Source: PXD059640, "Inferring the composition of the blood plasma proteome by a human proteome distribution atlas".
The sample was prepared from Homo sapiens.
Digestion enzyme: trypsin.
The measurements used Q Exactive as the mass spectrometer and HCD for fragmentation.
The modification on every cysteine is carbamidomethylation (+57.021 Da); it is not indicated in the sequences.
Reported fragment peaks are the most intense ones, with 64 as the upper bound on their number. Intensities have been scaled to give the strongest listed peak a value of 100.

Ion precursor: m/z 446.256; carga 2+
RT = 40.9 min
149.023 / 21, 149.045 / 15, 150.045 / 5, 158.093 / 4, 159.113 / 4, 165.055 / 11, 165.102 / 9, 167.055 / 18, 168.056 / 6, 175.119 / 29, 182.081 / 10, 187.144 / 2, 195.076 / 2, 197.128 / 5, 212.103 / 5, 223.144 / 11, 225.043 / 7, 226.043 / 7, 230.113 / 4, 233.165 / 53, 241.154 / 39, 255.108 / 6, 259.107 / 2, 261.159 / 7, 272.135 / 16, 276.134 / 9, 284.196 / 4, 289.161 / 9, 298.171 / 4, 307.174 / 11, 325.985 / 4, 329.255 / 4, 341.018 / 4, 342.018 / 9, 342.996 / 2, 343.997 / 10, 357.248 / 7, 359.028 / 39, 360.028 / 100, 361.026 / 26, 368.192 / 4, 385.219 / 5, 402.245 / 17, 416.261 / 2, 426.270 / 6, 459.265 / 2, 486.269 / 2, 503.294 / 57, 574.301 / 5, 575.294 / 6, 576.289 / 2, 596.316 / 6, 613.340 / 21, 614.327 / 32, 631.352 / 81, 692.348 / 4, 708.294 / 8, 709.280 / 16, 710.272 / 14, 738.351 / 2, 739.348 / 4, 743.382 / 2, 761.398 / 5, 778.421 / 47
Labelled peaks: 175.119 y1+ +R; 289.161 y2+ +N; 402.245 y3+ +L; 503.294 y4+ +T; 631.352 y5+ +Q; 778.421 y6+ +F; 261.159 b2+ +IF; 158.093 y1-NH3+; 272.135 y2-NH3+; 385.219 y3-NH3+; 486.269 y4-NH3+; 613.340 y5-H2O+; 614.327 y5-NH3+; 307.174 y5-H2O++; 761.398 y6-NH3+; 233.165 a2+; 212.103 int QT-H2O; 230.113 int QT; 276.134 int FQ
Proposed sequence: IFQTLNR
Certainty: 99%
Competing matches: nothing close
Molecular formula: C40H66N12O11
Cleavages seen: 6 of 6
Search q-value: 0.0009
Species: Homo sapiens
Observed mass: 890.497 Da
Residues whose order the peaks leave open: none